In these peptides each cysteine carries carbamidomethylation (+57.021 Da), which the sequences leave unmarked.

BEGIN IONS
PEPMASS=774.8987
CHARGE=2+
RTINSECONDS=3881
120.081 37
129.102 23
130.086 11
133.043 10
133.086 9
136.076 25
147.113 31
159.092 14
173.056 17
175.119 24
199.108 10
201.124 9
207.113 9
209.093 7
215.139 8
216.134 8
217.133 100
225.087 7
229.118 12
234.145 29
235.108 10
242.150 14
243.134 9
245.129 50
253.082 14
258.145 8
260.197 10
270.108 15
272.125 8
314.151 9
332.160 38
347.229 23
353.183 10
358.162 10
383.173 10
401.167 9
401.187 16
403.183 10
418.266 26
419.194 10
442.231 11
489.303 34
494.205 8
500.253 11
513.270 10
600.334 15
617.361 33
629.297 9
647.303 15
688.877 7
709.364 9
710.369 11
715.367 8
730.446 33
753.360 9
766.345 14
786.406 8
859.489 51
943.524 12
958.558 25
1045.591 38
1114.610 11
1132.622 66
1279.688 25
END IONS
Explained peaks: y1 147.11 | y2 234.15 | y3 347.23 | y4 418.27 | y5 489.30 | y6 617.36 | y7 730.45 | y8 859.49 | y9 958.56 | y10 1045.59 | y11 1132.62 | y12 1279.69 | y13++ 688.88 | b1 173.06 | b2 270.11 | y1-H2O 129.10 | y1-NH3 130.09 | y2-H2O 216.13 | y6-NH3 600.33 | y11-H2O 1114.61 | int(LS) 201.12 | int(FS-CO) 207.11 | int(EI-CO) 215.14 | int(PF-CO) 217.13 | int(VE) 229.12 | int(FS) 235.11 | int(IQ) 242.15 | int(EI) 243.13 | int(PF) 245.13 | int(PFS-H2O) 314.15 | int(PFS) 332.16 | int(SSVE) 403.18 | int(PFSS) 419.19 | int(EIQA) 442.23 | int(PFSSVE) 647.30 | Imm-F 120.08
Potential peptides:
1. [Carbamyl]-EPFSSVEIQAALSK, probability 0.99
PTMs: carbamylation on the N-terminus
Molecular formula: C68H109N17O24
Precursor mass error: -0.2 ppm
Share of listed intensity explained: 74%
Cleavages seen: 13 of 13
Protein's organism: Homo sapiens
Measured neutral mass: 1547.783 Da
Residues whose order the peaks leave open: none

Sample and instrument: This sample is of Homo sapiens origin. Experimental condition: clinical group: histologically normal; time: adult; material: monocytes; extract: basic reversed-phase peptide fractionation; method: basic reversed-phase fractionation, LTQ Orbitrap Elite; fraction: 12. MS/MS fragmentation: HCD.